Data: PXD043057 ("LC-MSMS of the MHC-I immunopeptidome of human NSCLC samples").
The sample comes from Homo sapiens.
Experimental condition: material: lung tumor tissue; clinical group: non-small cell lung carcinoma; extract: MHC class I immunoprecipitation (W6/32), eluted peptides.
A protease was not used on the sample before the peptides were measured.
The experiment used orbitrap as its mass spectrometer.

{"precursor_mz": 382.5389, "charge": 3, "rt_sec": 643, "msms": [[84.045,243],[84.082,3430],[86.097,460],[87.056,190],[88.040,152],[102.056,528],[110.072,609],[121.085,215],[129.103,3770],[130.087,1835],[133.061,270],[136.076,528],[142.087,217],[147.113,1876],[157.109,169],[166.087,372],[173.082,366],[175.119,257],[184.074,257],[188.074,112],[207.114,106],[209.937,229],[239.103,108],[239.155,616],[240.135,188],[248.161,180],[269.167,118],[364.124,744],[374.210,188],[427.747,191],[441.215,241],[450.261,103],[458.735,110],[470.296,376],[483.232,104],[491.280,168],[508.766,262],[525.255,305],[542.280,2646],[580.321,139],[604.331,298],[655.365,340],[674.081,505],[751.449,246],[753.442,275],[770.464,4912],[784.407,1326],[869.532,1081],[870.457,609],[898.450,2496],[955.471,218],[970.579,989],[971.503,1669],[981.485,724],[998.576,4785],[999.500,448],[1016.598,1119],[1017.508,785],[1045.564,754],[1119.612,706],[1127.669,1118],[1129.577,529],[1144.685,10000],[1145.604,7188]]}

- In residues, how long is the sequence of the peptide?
  It contains 9 residues.

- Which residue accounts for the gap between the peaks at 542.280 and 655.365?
  The peaks are 113.085 apart, matching leucine or isoleucine (L/I) with residue mass 113.084.

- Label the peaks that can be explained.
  [(147.113, "y1 +K"), (248.161, "y2 +T"), (604.331, "y5 +LEN"), (157.109, "b2²⁺ +RR"), (542.280, "b4 +ND"), (655.365, "b5 +L"), (784.407, "b6 +E"), (898.450, "b7 +N"), (999.500, "b8 +T"), (129.103, "y1-H2O"), (130.087, "y1-NH3"), (525.255, "b4-NH3"), (441.215, "b7-NH3²⁺"), (981.485, "b8-H2O"), (870.457, "a7"), (971.503, "a8"), (1145.604, "precursor"), (84.045, "immonium E-H2O"), (84.082, "immonium K-NH3"), (86.097, "immonium L/I"), (87.056, "immonium N"), (88.040, "immonium D"), (102.056, "immonium E")]

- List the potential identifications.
  RRNDLENTK
Estimated confidence: very high